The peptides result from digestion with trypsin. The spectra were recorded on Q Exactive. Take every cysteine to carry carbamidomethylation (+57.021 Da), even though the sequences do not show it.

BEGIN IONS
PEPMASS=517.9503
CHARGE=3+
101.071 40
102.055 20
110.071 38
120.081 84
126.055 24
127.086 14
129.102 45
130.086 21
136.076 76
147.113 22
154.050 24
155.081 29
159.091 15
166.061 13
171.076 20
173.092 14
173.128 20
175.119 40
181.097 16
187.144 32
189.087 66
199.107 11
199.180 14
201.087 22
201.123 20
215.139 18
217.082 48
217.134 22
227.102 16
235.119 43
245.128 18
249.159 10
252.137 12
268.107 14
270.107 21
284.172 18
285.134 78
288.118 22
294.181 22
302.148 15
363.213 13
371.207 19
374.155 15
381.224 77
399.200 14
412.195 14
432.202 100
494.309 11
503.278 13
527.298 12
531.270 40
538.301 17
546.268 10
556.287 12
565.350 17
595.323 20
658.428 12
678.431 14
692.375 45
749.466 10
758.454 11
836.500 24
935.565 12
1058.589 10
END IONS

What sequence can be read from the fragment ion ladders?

For precursor m/z 517.9503 and charge 3+: neutral mass 1550.829 Da.

Here is the y series, read from the C-terminus and starting from water plus a proton (19.018):
y1 147.113: +128.095 = K
y2 284.172: +137.059 = H
y3 381.224: +97.052 = P
y4 494.309: +113.085 = L/I
y5 565.350: +71.041 = A
y6 678.431: +113.081 = L/I
y7 749.466: +71.035 = A
y8 836.500: +87.034 = S
y9 935.565: +99.065 = V
From the final y ion to the full peptide (MH+): 616.27 = an unresolved gap

Reading the b ions from the N-terminus, with a proton (1.007) as the start:
b2 217.082: +216.075 = a gap that could be D + T, or E + S
b3 288.118: +71.036 = A

Between the cleavages of b 288.118 and y 935.565, by the precursor mass: 329.16 = an unresolved gap

So far the sequence reads [216.075]A[329.16]VSALALPHK, with masses in place of the unread parts. Read L as L or I.

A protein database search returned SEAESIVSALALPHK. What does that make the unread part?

216.075 Da is SE, whose residues add up to 216.075.
329.16 Da is ESI, whose residues add up to 329.159.
Total: 1550.830 Da calculated, 1550.829 Da from the precursor.

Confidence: 99%
Marked peaks: 102.055 Imm-E; 110.071 Imm-H; 129.102 y1-H2O; 130.086 y1-NH3; 147.113 y1; 189.087 a2; 217.082 b2; 270.107 b3-H2O; 284.172 y2; 288.118 b3; 363.213 y3-H2O; 381.224 y3; 494.309 y4; 565.350 y5; 678.431 y6; 749.466 y7; 836.500 y8; 935.565 y9